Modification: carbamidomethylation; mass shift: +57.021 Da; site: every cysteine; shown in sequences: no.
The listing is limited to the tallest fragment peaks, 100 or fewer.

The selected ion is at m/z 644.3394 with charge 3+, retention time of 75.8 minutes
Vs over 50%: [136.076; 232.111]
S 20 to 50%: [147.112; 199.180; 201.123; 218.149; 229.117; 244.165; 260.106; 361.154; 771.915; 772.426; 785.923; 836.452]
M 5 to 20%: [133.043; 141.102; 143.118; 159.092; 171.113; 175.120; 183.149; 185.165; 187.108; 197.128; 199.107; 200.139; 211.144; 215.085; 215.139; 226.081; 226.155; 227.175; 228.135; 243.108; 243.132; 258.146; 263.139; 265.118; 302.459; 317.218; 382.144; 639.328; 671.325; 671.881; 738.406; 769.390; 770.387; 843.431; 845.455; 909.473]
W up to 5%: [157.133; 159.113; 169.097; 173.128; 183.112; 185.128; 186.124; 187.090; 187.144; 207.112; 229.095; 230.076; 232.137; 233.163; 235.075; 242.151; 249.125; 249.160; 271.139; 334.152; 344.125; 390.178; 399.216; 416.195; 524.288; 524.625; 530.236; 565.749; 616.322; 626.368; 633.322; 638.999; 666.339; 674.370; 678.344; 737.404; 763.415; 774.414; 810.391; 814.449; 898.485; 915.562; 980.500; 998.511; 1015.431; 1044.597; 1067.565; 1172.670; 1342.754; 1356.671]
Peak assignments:
* 147.112 = y1
* 218.149 = y2
* 317.218 = y3
* 159.113 = y3++
* 674.370 = y6
* 1044.597 = y9
* 1342.754 = y12
* 671.881 = y12++
* 737.404 = y13++
* 785.923 = y14++
* 524.288 = y14+++
* 836.452 = y15++
* 260.106 = b2
* 361.154 = b3
* 200.139 = y2-H2O
* 201.123 = y2-NH3
* 133.043 = a1
* 232.111 = a2
* 524.625 = y14+++ M+1
Proposed peptide: CVTPMGLQEKIDEIVAK [99%]
Elemental formula: C83H143N21O27S2 | Calculated monoisotopic mass: 1929.9904 Da | Explained intensity: 37% | Bond coverage: 9 of 16 | Organism: Nasonia vitripennis

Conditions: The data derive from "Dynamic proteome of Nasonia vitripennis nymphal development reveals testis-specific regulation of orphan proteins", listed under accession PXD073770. The biological material was derived from Nasonia vitripennis. The protease used was trypsin. What were the spectra measured on? Q Exactive HF.